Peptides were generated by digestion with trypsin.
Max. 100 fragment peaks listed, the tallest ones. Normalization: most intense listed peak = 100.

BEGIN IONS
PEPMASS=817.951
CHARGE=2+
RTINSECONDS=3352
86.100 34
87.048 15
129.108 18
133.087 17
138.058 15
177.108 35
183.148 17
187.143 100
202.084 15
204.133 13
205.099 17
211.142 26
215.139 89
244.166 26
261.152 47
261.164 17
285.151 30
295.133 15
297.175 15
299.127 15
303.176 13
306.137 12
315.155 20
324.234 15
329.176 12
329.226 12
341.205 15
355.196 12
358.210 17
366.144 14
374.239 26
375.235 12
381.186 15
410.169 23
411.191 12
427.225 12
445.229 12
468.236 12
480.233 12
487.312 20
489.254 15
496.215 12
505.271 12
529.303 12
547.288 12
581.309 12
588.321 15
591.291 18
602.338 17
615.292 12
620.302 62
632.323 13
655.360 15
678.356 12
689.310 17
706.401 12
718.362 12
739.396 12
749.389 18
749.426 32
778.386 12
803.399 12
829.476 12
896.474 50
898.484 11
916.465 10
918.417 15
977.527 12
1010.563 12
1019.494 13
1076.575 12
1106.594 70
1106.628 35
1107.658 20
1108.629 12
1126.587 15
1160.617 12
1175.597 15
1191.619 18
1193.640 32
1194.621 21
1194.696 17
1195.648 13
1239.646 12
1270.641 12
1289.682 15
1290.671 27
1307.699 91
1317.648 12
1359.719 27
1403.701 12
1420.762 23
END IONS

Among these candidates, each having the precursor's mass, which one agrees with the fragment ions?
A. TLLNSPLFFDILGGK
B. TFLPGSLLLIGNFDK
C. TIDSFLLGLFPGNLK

Answer A: TLLNSPLFFDILGGK. Count the b and y ions that match: 11 for A, 1 for B and 3 for C.

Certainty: 99%
What each peak is:
ion	m/z
a2	187.143
y12	1307.699
b2	215.139
int PLFFD	620.302
y8	896.474
y3	261.152
y10	1106.628
y7	749.426
y11	1193.640
y12-NH3	1290.671
y4	374.239
int FFD	410.169
y13	1420.762
int PLF	358.210
y12-H2O	1289.682
y11-H2O++	588.321
y2	204.133
b5	529.303